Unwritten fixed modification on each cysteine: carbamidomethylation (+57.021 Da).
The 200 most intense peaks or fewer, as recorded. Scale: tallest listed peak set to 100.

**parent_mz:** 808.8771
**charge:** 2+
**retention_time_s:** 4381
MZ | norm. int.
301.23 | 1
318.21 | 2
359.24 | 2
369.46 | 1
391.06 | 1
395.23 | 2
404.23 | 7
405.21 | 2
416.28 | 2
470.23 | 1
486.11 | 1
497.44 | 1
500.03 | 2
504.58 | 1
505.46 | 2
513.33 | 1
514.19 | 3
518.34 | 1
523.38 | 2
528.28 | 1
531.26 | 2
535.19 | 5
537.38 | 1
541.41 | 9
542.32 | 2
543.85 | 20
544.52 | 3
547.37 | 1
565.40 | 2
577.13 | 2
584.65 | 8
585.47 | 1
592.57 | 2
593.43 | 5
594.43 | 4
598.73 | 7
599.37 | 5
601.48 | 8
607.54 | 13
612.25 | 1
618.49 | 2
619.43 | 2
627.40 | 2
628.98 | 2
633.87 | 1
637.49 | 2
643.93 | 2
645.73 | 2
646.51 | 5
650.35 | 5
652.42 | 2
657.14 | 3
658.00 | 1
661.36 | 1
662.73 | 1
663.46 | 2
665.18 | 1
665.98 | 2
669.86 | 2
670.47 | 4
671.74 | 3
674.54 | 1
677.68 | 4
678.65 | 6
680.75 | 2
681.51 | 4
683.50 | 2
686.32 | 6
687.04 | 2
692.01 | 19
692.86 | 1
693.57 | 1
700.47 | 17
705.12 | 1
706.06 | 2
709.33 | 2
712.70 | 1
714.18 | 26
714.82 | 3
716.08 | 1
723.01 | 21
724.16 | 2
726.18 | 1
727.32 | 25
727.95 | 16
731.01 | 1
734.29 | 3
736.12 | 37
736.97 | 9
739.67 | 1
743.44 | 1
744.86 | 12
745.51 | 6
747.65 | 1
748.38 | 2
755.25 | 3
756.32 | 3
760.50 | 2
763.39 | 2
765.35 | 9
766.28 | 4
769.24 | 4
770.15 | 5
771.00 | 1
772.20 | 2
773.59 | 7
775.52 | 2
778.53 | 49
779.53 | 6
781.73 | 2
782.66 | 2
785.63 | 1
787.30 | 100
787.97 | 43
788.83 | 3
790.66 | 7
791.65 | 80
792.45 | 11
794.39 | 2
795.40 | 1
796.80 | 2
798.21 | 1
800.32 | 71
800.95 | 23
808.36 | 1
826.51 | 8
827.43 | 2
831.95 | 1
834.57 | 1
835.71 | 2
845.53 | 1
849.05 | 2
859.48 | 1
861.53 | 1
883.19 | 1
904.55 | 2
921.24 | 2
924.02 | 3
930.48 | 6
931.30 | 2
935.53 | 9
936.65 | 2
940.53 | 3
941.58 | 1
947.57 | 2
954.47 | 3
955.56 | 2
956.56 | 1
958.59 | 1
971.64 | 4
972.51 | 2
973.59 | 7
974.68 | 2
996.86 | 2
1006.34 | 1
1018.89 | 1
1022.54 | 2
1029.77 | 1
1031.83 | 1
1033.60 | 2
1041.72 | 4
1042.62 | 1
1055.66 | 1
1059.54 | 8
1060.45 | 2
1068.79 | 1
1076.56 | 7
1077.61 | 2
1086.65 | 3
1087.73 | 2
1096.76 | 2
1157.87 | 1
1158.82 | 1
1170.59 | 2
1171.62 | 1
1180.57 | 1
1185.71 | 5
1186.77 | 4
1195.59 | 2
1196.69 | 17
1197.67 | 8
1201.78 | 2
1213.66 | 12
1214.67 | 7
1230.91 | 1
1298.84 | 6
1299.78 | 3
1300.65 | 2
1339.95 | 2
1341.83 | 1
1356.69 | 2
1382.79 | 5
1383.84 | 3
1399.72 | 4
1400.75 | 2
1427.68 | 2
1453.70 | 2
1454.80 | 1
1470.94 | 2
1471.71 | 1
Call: [+43.0058]-ENEDIFREHWAK
Match confidence: 85%
Lower-ranked matches: -
Matched intensity: 38%; Backbone bonds with an ion: 10 of 11; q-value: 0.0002; From protein: Iron-sulfur cluster assembly protein SufB (sufB, O32162); Neutral mass: 1615.740 Da; Order not shown by the fragments: N2-E3
Annotation: b6+ (791.65), precursor-H2O++ (800.32), b11++ (736.12), y11-H2O++ (714.18), y11++ (723.01), y8++ (543.85), b9-NH3+ (1196.69), b10++ (700.47), b9++ (607.54), b9+ (1213.66), y4+ (541.41), b8-NH3+ (1059.54), b9-NH3+ 13C (1197.67), y6+ (826.51), y3+ (404.23), y7+ (973.59), b9+ 13C (1214.67), b8+ (1076.56), b7-NH3+ (930.48), y5+ (670.47), b10+ (1399.72), y8+ (1086.65), b4-NH3+ (514.19), b5-NH3+ (627.40), b8-NH3+ 13C (1060.45), y3+ 13C (405.21), y8+ 13C (1087.73), b3+ (416.28), b8+ 13C (1077.61), y6+ 13C (827.43), b10+ 13C (1400.75), y4+ 13C (542.32), y7+ 13C (974.68), b7-NH3+ 13C (931.30)

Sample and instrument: Sample from Bacillus subtilis subsp. subtilis str. 168. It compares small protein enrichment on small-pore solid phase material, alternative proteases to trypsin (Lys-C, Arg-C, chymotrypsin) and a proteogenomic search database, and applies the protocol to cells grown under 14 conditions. Experimental condition: strain: 168 trp+; material: cells; extract: Lys-C digest; method: LTQ Orbitrap Elite, CID. Enzyme: trypsin. Fragmentation used: CID. Fragment masses are of low resolution, good to about 0.5 m/z.